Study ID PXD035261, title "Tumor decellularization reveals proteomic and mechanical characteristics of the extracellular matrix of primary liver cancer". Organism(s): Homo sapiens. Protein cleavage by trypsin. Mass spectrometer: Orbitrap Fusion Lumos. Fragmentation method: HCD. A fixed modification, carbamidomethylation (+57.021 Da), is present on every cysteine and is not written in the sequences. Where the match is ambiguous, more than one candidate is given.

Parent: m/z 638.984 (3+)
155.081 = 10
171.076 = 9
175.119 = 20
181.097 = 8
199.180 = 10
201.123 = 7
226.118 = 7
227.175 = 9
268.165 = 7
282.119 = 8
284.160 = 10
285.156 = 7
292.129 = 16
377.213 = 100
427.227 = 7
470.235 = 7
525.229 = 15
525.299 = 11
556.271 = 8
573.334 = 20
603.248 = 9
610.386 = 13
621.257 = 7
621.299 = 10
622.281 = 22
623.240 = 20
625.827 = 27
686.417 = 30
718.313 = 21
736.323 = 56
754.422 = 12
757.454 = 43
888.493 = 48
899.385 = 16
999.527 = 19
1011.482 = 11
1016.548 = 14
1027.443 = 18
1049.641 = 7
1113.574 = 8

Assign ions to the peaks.
573.33 y5
686.42 y6
757.45 y7
888.49 y8
1016.55 y9
282.12 b3
623.24 b6
736.32 b7
899.39 b8
1027.44 b9
999.53 y9-NH3
718.31 b7-H2O
292.13 int(YQ)
427.23 int(ALNQ)

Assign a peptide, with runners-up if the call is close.
GHSPEDIYQMALNQALK, 99%